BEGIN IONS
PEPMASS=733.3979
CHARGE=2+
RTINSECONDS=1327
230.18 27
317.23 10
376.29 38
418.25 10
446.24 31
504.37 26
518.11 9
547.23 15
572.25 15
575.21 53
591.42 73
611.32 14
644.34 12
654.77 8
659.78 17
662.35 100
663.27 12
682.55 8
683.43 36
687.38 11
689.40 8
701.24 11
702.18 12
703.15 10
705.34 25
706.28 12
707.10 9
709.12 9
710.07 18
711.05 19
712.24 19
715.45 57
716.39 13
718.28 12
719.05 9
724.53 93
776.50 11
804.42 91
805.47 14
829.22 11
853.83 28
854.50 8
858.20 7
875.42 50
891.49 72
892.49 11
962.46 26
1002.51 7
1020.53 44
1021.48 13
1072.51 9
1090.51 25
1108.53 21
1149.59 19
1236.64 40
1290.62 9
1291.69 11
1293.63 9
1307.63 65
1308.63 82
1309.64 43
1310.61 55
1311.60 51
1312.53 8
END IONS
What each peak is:
mz,ion
317.23,b1+
376.29,y1+
418.25,a2+
446.24,b2+
504.37,y2+
547.23,a3+
575.21,b3+
591.42,y3+
644.34,b4-H2O+ or y4-H2O+
662.35,y4+ or b4+
705.34,a5+
724.53,precursor-H2O++
804.42,y6+ or b6+
875.42,b7+
891.49,y7+
892.49,y7+ isotope
962.46,b8+
1002.51,y8-H2O+
1020.53,y8+
1021.48,y8+ isotope
1072.51,b9-H2O+
1090.51,b9+
1149.59,y9+
Ranked matches:
#1 [+229.1629]-SEESAAASQK[+229.1629] - 0.99
Modified residues: a TMT 6/10/11-plex tag on the N-terminus and a TMT 6/10/11-plex tag on K10; Error: -0.9 ppm; Explained intensity: 50%; Source protein: Tubby-related protein 3 (Tulp3, O88413); Position in protein: 172-181; Observed mass: 1464.781 Da; Order not shown by the fragments: S4-A7

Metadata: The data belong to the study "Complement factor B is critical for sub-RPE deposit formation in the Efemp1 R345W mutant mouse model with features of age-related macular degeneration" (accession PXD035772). The sample was taken from Mus musculus. enzyme=trypsin. Acquisition: CID on Orbitrap Fusion Lumos. The fragment scans are low resolution (about ±0.5 m/z).